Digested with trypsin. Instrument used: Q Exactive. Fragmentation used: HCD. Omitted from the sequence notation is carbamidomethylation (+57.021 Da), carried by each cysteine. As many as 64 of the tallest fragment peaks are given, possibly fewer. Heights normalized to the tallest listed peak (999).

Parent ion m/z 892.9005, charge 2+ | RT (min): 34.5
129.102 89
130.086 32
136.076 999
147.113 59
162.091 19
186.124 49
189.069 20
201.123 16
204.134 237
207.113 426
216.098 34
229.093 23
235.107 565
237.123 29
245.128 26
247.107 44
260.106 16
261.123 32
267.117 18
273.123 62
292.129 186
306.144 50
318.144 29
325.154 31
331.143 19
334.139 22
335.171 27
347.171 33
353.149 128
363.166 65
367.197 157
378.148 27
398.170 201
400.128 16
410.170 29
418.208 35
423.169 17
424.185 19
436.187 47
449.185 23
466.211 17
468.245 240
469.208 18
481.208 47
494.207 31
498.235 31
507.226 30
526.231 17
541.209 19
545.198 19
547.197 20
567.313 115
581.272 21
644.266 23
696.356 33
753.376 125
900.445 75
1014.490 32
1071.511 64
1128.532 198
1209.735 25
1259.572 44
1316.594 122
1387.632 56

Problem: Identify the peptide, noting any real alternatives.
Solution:
#1 YAYAGMGGNFGEVTYGK	99%

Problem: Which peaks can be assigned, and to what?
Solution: 129.102 y1-H2O+, 130.086 y1-NH3+, 136.076 imm Y, 147.113 y1+, 186.124 y2-H2O+, 189.069 internal GM, 201.123 internal VT, 204.134 y2+, 207.113 a2+, 229.093 internal GGN, 235.107 b2+, 260.106 internal AGM, 292.129 internal YAG, 306.144 internal AYA, 334.139 internal FGE, 363.166 internal AYAG, 367.197 y3+, 398.170 b3+, 423.169 internal YAGM, 468.245 y4+, 469.208 b4+, 498.235 a5+, 526.231 b5+, 567.313 y5+, 696.356 y6+, 753.376 y7+, 900.445 y8+, 1014.490 y9+, 1071.511 y10+, 1128.532 y11+, 1259.572 y12+, 1316.594 y13+, 1387.632 y14+